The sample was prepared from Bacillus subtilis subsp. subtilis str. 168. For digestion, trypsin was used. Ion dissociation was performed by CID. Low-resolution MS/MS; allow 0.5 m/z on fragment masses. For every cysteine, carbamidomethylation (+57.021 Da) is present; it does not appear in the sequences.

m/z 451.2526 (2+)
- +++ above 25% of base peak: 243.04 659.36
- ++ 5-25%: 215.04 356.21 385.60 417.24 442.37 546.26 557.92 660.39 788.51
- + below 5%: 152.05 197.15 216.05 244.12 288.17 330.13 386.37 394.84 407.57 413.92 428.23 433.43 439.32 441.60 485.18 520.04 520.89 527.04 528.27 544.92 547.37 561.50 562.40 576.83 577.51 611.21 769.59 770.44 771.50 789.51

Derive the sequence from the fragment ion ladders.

In neutral form, the 2+ precursor at m/z 451.2526 has a mass of 900.491 Da.

Here is the y series, read from the C-terminus and starting from water plus a proton (19.018):
y2 288.17: +269.15 = possibly L/I + R (order not shown)
y3 417.24: +129.07 = E
y4 546.26: +129.02 = E
y5 659.36: +113.10 = L/I
y6 788.51: +129.15 = E
End of the y ladder to MH+: 112.99 = L/I

Take a proton (1.007) as the start and read the b series from the N-terminus:
b2 243.04: +242.03 = possibly E + L/I, or K/Q + N (order not shown)
b3 356.21: +113.17 = L/I
b4 485.18: +128.97 = E
What is left from the last b ion to MH+ less water: 398.31 = a gap (residues unknown)

These singly charged ions give only part of the sequence: LELEE[269.15 Da]. Each L may be isoleucine.

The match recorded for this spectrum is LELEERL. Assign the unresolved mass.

Gap 269.15 -> RL (269.185)
Its calculated mass is 900.492 Da, and the precursor gives 900.491.

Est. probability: 99%
Matched peaks:
659.36 → y5
243.04 → b2
660.39 → y5 isotope
215.04 → a2
546.26 → y4
442.37 → prec-H2O++
356.21 → b3
417.24 → y3
788.51 → y6
485.18 → b4
330.13 → y5++
547.37 → y4 isotope
288.17 → y2
789.51 → y6 isotope